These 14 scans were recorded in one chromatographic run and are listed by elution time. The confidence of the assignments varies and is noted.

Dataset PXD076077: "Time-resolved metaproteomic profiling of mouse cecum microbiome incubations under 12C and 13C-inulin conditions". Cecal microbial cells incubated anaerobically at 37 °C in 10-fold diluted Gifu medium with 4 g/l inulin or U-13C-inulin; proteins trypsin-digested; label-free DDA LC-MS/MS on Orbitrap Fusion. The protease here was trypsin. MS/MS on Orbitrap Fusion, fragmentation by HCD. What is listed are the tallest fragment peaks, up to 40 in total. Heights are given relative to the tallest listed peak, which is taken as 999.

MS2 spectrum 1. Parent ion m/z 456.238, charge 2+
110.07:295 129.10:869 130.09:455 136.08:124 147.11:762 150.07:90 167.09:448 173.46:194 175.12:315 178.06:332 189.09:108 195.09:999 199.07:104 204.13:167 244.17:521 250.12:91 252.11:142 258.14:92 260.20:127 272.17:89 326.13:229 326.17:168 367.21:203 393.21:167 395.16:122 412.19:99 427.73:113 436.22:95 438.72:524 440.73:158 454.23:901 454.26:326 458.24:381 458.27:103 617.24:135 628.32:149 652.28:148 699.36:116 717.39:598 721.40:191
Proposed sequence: GHGTQGNIK
ID confidence: 0.99
Annotated peaks:
147.11	y1
260.20	y2
717.39	y7
427.73	y8++
195.09	b2
252.11	b3
652.28	b7
129.10	y1-H2O
130.09	y1-NH3
167.09	a2
110.07	imm(H)

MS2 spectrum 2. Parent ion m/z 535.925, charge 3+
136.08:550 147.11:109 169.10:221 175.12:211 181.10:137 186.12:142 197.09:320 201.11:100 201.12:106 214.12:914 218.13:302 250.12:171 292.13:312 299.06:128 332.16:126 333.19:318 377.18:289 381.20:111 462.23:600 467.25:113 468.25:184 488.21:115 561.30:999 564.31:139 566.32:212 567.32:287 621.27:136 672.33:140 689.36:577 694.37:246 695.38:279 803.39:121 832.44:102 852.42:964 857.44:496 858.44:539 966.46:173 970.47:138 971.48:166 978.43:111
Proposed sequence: KAIDQDSNLTDEEK
ID confidence: 0.60
Annotated peaks:
147.11	y1
621.27	y5
803.39	precursor++

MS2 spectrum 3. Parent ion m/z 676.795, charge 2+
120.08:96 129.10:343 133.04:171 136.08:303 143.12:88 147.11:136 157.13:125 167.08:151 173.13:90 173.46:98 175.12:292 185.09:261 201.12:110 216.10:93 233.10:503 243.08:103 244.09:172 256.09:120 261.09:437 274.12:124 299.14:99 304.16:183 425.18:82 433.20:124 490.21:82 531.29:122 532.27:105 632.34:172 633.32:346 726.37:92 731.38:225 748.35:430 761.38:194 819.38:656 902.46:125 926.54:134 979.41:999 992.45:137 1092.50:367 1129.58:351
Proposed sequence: EMIC[Carbamidomethyl]ADTVEER
ID confidence: 0.99
Annotated peaks:
175.12	y1
304.16	y2
433.20	y3
532.27	y4
633.32	y5
748.35	y6
819.38	y7
979.41	y8
490.21	y8++
1092.50	y9
261.09	b2
243.08	b2-H2O
233.10	a2
173.13	internal TV-CO
201.12	internal TV
274.12	internal IC[Carbamidomethyl]
133.04	imm(C(cam))

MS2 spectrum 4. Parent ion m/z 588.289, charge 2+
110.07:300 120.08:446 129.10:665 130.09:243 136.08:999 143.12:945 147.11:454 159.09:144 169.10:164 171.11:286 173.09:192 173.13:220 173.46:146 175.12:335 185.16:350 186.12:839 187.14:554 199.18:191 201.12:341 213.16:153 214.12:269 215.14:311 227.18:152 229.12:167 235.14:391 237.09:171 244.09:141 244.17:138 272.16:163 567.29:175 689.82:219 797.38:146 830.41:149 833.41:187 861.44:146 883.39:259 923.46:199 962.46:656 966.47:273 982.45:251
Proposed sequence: NVGVDNIDMAK
ID confidence: 0.60
Annotated peaks:
147.11	y1
962.46	y9
214.12	b2
129.10	y1-H2O
130.09	y1-NH3
201.12	y2-NH3
186.12	a2

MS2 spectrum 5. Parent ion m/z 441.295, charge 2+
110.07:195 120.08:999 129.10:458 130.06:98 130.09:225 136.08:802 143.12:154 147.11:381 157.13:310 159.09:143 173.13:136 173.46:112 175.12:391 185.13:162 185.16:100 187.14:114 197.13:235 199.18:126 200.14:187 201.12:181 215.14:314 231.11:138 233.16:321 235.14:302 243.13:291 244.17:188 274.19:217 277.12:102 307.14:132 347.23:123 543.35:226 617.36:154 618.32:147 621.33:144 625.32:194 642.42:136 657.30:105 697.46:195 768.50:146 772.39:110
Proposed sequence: IAGPLVIAK
ID confidence: 0.90
Annotated peaks:
147.11	y1
697.46	y7
768.50	y8
185.13	b2
129.10	y1-H2O
130.09	y1-NH3
200.14	y2-H2O
201.12	y2-NH3
157.13	a2

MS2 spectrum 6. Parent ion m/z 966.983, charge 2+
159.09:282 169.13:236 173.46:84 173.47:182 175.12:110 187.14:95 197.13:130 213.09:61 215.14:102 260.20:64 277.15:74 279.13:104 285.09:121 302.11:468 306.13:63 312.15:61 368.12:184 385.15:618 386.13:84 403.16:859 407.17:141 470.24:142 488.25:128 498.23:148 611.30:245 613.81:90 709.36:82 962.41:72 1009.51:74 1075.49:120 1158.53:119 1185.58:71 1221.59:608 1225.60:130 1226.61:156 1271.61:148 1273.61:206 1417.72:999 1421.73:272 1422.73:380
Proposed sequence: WDTIPVPDEYKEEALK
ID confidence: 0.90
Annotated peaks:
260.20	y2
1009.51	y8
1221.59	y10
611.30	y10++
1417.72	y12
709.36	y12++
302.11	b2
403.16	b3
385.15	b3-H2O
498.23	b4-H2O
169.13	internal PV-CO
187.14	internal TI-CO
197.13	internal PV
213.09	internal PD
215.14	internal TI
312.15	internal VPD
159.09	imm(W)

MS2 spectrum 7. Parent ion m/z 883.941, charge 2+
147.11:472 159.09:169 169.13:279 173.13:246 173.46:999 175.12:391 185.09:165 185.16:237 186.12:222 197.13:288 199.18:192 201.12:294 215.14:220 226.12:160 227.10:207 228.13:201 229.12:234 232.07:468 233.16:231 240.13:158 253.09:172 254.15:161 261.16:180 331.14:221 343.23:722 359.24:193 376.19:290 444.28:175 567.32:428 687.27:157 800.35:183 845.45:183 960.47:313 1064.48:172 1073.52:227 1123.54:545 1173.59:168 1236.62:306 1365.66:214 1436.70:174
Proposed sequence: EAYHDALVNYFTPVK
ID confidence: 0.90
Annotated peaks:
147.11	y1
343.23	y3
444.28	y4
687.27	b6
800.35	b7
567.32	y10-H2O++

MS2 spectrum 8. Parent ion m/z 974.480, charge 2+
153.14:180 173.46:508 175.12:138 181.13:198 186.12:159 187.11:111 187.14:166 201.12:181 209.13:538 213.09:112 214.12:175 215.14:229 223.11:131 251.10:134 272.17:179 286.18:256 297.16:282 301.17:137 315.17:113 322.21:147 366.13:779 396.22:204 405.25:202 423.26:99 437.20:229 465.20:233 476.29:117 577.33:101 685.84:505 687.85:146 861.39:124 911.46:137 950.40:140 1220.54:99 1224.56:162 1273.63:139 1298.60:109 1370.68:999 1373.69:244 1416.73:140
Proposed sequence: SYDVLPPLLSADDEGSAAK
ID confidence: 0.90
Annotated peaks:
950.40	y10
1273.63	y13
1370.68	y14
685.84	y14++
251.10	b2
366.13	b3
465.20	b4
201.12	y2-NH3
223.11	a2
437.20	a4

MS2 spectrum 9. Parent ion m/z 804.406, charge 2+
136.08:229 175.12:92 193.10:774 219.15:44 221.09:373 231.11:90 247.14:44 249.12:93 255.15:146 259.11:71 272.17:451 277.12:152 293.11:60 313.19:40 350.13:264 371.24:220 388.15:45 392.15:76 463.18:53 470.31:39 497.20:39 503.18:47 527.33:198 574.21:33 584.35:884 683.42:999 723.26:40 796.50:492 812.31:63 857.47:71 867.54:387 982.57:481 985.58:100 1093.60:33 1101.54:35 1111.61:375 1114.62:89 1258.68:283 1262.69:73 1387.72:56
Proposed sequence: GYEFEDAIVGGVVPR
ID confidence: 0.99
Annotated peaks:
175.12	y1
272.17	y2
371.24	y3
470.31	y4
527.33	y5
584.35	y6
683.42	y7
796.50	y8
867.54	y9
982.57	y10
1111.61	y11
1258.68	y12
1387.72	y13
221.09	b2
350.13	b3
497.20	b4
812.31	b7
255.15	y2-NH3
1093.60	y11-H2O
723.26	b6-H2O
193.10	a2
249.12	internal EF-CO
259.11	internal EF-H2O
277.12	internal EF
293.11	internal YE
313.19	internal VGGV
392.15	internal FED
463.18	internal FEDA
136.08	imm(Y)

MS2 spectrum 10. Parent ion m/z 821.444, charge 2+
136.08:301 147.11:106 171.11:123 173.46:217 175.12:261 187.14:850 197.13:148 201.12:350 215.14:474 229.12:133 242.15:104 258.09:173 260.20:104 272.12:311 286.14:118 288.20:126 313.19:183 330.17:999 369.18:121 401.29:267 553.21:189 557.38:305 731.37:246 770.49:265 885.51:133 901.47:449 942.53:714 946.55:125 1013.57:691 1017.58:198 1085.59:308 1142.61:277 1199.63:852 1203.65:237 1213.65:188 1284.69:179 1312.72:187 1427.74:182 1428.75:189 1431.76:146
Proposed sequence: TLDLGEAGDNVGVLLR
ID confidence: 0.99
Annotated peaks:
175.12	y1
288.20	y2
401.29	y3
557.38	y5
770.49	y7
885.51	y8
942.53	y9
1013.57	y10
1142.61	y11
1199.63	y12
1312.72	y13
1427.74	y14
215.14	b2
330.17	b3
197.13	b2-H2O
187.14	a2
171.11	internal LG
201.12	internal LD-CO
229.12	internal LD
286.14	internal DLG
1428.75	y14 13C

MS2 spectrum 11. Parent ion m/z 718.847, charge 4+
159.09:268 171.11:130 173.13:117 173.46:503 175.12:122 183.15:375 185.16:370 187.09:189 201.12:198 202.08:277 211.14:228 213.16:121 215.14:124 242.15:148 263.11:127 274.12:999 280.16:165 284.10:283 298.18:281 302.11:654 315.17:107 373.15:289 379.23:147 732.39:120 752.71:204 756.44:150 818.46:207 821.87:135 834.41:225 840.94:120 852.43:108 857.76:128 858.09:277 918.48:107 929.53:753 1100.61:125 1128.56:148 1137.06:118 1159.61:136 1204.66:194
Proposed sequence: DWAVENGATHYTHWFQPLTGITAEK
ID confidence: 0.60
Annotated peaks:
929.53	y9
1204.66	y11
857.76	y23+++
302.11	b2
373.15	b3
284.10	b2-H2O
274.12	a2
159.09	imm(W)
858.09	y23+++ 13C

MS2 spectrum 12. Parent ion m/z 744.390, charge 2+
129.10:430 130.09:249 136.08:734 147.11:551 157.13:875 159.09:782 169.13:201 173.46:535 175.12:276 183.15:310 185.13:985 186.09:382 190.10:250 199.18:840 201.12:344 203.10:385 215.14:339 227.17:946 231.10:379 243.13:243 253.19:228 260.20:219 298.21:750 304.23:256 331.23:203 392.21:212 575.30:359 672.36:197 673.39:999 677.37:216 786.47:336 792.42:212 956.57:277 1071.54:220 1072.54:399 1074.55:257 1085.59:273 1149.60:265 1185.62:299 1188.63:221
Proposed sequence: TEWDGLLPALTSGK
ID confidence: 0.90
Annotated peaks:
147.11	y1
392.21	y4
673.39	y7
786.47	y8
956.57	y10
231.10	b2
129.10	y1-H2O
130.09	y1-NH3
203.10	a2
159.09	imm(W)

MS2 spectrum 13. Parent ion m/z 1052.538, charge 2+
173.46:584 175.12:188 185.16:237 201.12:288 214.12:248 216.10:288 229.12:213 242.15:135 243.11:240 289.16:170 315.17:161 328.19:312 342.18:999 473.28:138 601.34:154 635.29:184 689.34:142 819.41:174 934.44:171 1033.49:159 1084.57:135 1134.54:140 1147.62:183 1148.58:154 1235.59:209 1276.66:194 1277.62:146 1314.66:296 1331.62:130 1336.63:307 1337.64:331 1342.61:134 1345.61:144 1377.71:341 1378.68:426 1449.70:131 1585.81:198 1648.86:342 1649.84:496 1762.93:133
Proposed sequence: VNQIGTLTETLDAIQM[Oxidation]ANR
ID confidence: 0.99
Annotated peaks:
175.12	y1
289.16	y2
635.29	y5
819.41	y7
934.44	y8
1148.58	y10
1277.62	y11
1378.68	y12
214.12	b2
342.18	b3
1084.57	y10-CH4SO
1314.66	y12-CH4SO
1585.81	y15-CH4SO

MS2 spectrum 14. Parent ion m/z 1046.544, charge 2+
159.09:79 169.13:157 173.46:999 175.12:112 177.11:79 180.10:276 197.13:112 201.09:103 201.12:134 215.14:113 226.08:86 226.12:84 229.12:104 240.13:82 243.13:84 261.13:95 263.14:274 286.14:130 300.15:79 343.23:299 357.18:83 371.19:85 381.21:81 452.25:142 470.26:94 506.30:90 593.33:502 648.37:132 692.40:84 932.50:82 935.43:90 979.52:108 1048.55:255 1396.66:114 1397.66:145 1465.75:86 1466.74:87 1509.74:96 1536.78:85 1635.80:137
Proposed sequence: EGVLALLSDSTNAEVPTFTK
ID confidence: 0.90
Annotated peaks:
593.33	y5
692.40	y6
1396.66	y13
1509.74	y14
286.14	b3
470.26	b5
381.21	b4-H2O
452.25	b5-H2O
300.15	internal AEV
1397.66	y13 13C